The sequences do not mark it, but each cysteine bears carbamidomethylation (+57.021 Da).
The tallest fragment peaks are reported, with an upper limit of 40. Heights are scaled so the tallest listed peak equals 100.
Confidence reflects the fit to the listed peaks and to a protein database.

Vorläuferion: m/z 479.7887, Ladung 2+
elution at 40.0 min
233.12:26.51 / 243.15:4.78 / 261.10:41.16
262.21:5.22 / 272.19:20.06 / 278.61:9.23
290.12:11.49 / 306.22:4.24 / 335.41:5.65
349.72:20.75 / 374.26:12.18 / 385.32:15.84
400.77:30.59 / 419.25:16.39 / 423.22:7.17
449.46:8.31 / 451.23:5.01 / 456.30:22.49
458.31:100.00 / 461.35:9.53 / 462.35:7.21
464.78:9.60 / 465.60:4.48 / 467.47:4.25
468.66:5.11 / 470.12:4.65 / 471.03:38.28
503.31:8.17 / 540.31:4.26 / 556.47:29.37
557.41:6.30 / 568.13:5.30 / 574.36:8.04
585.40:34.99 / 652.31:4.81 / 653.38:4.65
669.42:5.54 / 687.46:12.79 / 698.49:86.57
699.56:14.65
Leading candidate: LFIEAIPR
Confidence: confident
Modified residues: none
Molecular formula: C46H75N11O11
Theoretical neutral mass: 957.5648 Da
Mass error: -2.0 ppm
Intensity explained: 55%
Cleavages seen: 5 of 7
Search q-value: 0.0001
From protein: RNA-editing substrate-binding complex 6 protein domain-containing protein (Tb10.6k15.0310, Q389X9)
Residues: 816-823
Taxon: Trypanosoma brucei
Precursor neutral mass: 957.563 Da
Residues whose order the peaks leave open: L1-F2, P7-R8
Fragment annotation: a2 233.12, b2-H2O 243.15, b2 261.10, y2 272.19, y6++ 349.72, b3 374.26, y3 385.32, y4 456.30, precursor-H2O++ 471.03, b4 503.31, b5 574.36, y5 585.40, b6-H2O 669.42, b6 687.46, y6 698.49, y6 iso1 699.56

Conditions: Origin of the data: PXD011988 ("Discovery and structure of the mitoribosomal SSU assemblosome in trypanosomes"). Species sampled: Trypanosoma brucei brucei TREU927. Reduction (TCEP), alkylation (iodoacetamide), Lys-C and trypsin digestion, Sep-Pak tC18 cleanup; LC-MS/MS on LTQ Orbitrap Elite, 120,000 resolution MS1, ion trap fragmentation. Sample conditions: strain: TREU927; material: affinity-purified mitoribosomal small subunit assembly intermediate. Cleaved with trypsin. What were the spectra measured on? LTQ Orbitrap Elite. Expect fragment mass errors of up to 0.5 m/z.